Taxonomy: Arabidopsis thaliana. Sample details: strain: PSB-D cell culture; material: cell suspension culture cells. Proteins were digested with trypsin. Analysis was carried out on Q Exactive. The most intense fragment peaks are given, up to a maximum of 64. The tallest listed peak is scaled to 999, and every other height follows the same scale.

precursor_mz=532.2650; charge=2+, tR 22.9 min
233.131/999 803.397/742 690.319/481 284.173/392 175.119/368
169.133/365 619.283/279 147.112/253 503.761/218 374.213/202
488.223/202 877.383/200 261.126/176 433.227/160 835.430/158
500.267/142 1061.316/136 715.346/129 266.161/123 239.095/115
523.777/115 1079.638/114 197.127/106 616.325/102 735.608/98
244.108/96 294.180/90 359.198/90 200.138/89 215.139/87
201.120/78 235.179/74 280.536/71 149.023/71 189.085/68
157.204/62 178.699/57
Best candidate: M(ox)ILAGYDHK
Certainty: 0.99
Could also be: none in contention
Elemental formula: C47H74N12O14S
Monoisotopic mass: 1062.5168 Da
Bond coverage: 5 of 8
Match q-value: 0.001
Residues the ladder does not order: M1-I2, G5-D7
Annotated peaks: 147.112 [y1]; 197.127 [b2-64]; 233.131 [a2]; 261.126 [b2]; 266.161 [y2-18]; 284.173 [y2]; 374.213 [b3]; 500.267 [precursor-64^2]; 619.283 [y5]; 690.319 [y6]; 803.397 [y7]